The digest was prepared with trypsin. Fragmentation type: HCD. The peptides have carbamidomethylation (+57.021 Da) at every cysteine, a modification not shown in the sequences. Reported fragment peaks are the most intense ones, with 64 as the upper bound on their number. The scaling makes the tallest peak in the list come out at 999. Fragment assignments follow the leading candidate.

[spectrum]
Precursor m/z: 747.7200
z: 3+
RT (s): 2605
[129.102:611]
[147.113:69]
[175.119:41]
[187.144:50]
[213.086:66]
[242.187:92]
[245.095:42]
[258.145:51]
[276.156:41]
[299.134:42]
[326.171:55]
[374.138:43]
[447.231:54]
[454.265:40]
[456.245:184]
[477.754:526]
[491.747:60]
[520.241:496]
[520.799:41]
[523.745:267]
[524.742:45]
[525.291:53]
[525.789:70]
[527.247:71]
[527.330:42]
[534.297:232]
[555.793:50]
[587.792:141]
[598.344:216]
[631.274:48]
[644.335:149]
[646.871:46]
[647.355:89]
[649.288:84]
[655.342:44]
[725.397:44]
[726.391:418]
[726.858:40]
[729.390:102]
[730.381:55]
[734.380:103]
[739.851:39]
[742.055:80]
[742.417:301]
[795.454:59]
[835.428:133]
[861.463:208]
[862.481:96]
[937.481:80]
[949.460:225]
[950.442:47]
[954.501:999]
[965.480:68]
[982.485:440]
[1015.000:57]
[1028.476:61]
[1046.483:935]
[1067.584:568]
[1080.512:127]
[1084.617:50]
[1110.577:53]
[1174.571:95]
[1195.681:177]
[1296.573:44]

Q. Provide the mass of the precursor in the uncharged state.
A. The expression (m/z − 1.00728) × 3 evaluates to 2240.138 Da.

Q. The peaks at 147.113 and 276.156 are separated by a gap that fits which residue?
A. Here the gap is 129.043, a match for glutamate (E) with its residue mass of 129.043.

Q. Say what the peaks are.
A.
147.11  y_1
276.16  y_2
520.24  y_4
649.29  y_5
1046.48  y_9
523.75  y_9++
1174.57  y_10
587.79  y_10++
644.34  y_11++
527.33  b_4
742.42  b_6
954.50  b_8
477.75  b_8++
1067.58  b_9
534.30  b_9++
1195.68  b_10
598.34  b_10++
646.87  b_11++
861.46  b_15++
129.10  y_1-H2O
258.15  y_2-H2O
456.25  y_4-CH4SO
631.27  y_5-H2O
982.49  y_9-CH4SO
1028.48  y_9-H2O
491.75  y_9-CH4SO++
1110.58  y_10-CH4SO
555.79  y_10-CH4SO++
725.40  b_6-NH3
937.48  b_8-NH3
525.29  b_9-H2O++
726.39  p-CH4SO+++
742.06  p-NH3+++
213.09  internal PD
242.19  internal KL
245.10  internal PM[+15.9949]
299.13  internal PSN
326.17  internal PDI
374.14  internal EPM[+15.9949]
454.27  internal PDIK
527.25  internal PSNVE

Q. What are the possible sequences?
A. RKLETNPDIKPSNVEPM[+15.9949]EK, near certain

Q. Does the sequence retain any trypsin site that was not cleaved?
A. Number missed: 2, directly after R1 and K2.

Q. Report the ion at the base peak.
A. m/z 954.501 is labelled b_8, which refers to the first 8 residues (RKLETNPD), charge 1+.

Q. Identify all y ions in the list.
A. y1, y2, y4, y5, y9, y10 and y11.